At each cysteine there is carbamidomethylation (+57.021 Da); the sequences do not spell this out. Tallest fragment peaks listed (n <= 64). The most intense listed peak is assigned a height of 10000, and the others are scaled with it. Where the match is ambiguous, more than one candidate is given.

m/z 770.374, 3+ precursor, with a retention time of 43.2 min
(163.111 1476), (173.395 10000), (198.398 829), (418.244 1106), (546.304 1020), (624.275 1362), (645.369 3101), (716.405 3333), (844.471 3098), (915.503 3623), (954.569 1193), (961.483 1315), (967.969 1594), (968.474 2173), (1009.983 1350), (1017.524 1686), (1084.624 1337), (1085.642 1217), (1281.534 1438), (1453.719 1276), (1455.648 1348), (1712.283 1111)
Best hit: SWTPVTDYSDEIAQAVQTAAR
Confidence: good
Close rivals: none found
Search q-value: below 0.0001; Protein match: Polyribonucleotide nucleotidyltransferase (pnp, A0A0D8FYI0); Position in protein: 253-273; Precursor neutral mass: 2308.100 Da; Order not shown by the fragments: S1-T3, P4-E11, T18-R21
Peak labels: 418.24 = y4, 546.30 = y5, 645.37 = y6, 716.41 = y7, 844.47 = y8, 915.50 = y9, 967.97 = y18²⁺, 968.47 = y18²⁺ M+1, 1009.98 = y19-NH3²⁺, 1281.53 = b11

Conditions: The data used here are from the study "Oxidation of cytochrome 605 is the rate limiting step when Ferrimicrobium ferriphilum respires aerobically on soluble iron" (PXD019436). Source species: Ferrimicrobium acidiphilum DSM 19497. Sample details: run type: fraction series; strain: DSM 19497; material: cells; fraction: basic reverse phase fraction 11. The proteins had been digested by trypsin. How were the spectra acquired? On Orbitrap Fusion, using HCD.